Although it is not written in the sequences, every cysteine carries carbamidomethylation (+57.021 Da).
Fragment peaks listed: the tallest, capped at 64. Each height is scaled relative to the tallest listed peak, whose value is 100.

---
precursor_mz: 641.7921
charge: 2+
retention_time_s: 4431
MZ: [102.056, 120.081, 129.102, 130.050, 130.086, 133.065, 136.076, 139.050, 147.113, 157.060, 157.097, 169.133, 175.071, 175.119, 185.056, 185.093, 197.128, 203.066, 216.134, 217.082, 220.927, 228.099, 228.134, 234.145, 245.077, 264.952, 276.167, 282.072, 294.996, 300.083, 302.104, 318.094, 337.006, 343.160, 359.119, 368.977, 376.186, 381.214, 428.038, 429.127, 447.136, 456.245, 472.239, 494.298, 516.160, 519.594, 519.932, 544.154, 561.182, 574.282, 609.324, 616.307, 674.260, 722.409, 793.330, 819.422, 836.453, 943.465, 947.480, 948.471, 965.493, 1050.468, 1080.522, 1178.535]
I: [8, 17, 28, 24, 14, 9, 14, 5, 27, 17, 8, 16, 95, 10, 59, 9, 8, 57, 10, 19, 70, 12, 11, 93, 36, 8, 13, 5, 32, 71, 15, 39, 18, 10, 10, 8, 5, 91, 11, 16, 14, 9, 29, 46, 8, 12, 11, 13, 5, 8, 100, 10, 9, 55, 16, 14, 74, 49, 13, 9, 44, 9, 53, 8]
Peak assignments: 147.113 [y1+], 234.145 [y2+], 381.214 [y3+], 494.298 [y4+], 609.324 [y5+], 722.409 [y6+], 836.453 [y7+], 965.493 [y8+], 1080.522 [y9+], 203.066 [b2+], 318.094 [b3+], 447.136 [b4+], 561.182 [b5+], 674.260 [b6+], 129.102 [y1-H2O+], 130.086 [y1-NH3+], 216.134 [y2-H2O+], 819.422 [y7-NH3+], 947.480 [y8-H2O+], 948.471 [y8-NH3+], 185.056 [b2-H2O+], 300.083 [b3-H2O+], 429.127 [b4-H2O+], 544.154 [b5-NH3+], 175.071 [a2+], 217.082 [int. DE-CO], 228.134 [int. NL], 245.077 [int. DE], 343.160 [int. NLD], 359.119 [int. DEN], 376.186 [int. DLF], 456.245 [int. NLDL], 102.056 [imm E], 120.081 [imm F]
ID: DSDENLDLFSK
ID confidence: very strong, 99%
Runners-up: -
PTMs: none
Error: -2.2 ppm
Matched intensity: 71%
Bonds covered: 9 of 10

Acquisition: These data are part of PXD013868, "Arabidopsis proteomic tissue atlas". The biological source of the sample is Arabidopsis thaliana. The sample: strain: Columbia-0; genotype: wild type. Proteolysis was carried out with trypsin. Spectra from Q Exactive HF, fragmentation method HCD.